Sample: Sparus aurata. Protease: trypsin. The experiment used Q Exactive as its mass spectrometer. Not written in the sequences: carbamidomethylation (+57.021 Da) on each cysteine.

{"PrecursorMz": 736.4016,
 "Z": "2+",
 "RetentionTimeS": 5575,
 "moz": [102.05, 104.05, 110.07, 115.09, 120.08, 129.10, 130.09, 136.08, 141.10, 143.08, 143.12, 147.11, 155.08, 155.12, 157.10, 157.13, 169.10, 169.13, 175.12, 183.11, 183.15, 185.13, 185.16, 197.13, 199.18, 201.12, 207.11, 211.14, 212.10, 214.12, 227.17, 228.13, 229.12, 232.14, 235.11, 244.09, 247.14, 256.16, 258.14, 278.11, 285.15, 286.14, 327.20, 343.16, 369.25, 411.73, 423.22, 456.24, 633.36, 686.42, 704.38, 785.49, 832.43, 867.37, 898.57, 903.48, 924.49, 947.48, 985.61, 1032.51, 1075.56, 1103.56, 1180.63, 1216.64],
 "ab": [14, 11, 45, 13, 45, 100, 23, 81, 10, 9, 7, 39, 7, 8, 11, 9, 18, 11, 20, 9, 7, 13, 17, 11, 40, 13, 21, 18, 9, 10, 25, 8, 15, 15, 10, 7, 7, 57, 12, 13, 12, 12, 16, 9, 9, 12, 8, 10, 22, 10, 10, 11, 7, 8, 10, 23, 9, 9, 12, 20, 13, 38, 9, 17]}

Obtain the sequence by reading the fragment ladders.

Precursor: m/z 736.4016; charge: 2+; neutral mass: 1470.789 Da.

y ladder as read from the C-terminus, with water plus a proton (19.018) as the base:
y1 147.11: +128.09 = K
y? 704.38: +557.27 = residues left unassigned
y? 832.43: +128.05 = Q
y? 903.48: +71.05 = A
y? 1032.51: +129.03 = E
y? 1103.56: +71.05 = A
y? 1216.64: +113.08 = L/I
Between the last y ion and the whole peptide (MH+): 255.16 = a mass that would fit R + V

Stepping through the b ions from the N-terminus, beginning from a proton (1.007):
b2 143.08: +142.07 = perhaps A + A
b3 256.16: +113.08 = L/I
b4 369.25: +113.09 = L/I

So far the sequence reads [142.07 Da]LLAEAQ[557.27 Da]K, with masses in place of the unread parts. I and L are not distinguished.

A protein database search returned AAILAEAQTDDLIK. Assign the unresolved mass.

142.07 Da is AA, whose residues add up to 142.074.
557.27 Da is TDDLI, whose residues add up to 557.270.
The peptide's calculated mass is 1470.793 Da.

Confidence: high, 99%
Ion assignments: 102.05 E immonium; 115.09 a2; 129.10 y1-H2O; 130.09 y1-NH3; 143.08 b2; 147.11 y1; 256.16 b3; 369.25 b4; 704.38 y6; 832.43 y7; 903.48 y8; 1032.51 y9; 1103.56 y10; 1216.64 y11